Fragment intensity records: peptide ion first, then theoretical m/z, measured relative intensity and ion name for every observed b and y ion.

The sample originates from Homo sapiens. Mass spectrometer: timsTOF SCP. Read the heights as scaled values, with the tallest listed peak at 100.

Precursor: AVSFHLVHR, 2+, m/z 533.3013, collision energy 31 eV
258.1448 42 b3
312.1779 38 y2
411.2463 47 y3
524.3303 85 y4
542.2722 46 b5
655.3562 21 b6
661.3893 100 y5
754.4246 23 b7
808.4576 38 y6
891.4835 20 b8
895.4897 35 y7

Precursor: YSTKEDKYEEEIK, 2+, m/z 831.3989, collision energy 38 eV
260.1969 100 y2
518.2820 92 y4
647.3246 61 y5
724.3148 78 b6
810.3880 94 y6
938.4829 76 y7
1015.4731 38 b8
1053.5099 94 y8
1144.5157 77 b9
1310.6475 19 y10
1515.6849 58 b12

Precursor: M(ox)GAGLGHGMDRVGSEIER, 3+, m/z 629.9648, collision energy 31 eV
276.1013 41 b3
333.1227 38 b4
417.2456 49 y3
473.2592 47 y8++
546.2882 41 y4
550.2422 46 b11++
599.7764 25 b12++
624.8037 36 y11++
640.2872 24 b7
690.3417 28 y6
693.3331 30 y12++
697.3086 36 b8
721.8439 100 y13++
778.3859 48 y14++
789.4101 30 y7
806.8967 75 y15++
842.4152 35 y16++
870.9260 54 y17++

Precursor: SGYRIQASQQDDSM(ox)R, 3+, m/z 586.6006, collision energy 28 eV
577.3093 100 b5
639.2403 61 y5
705.3679 41 b6
767.2988 31 y6
776.4050 40 b7
895.3574 61 y7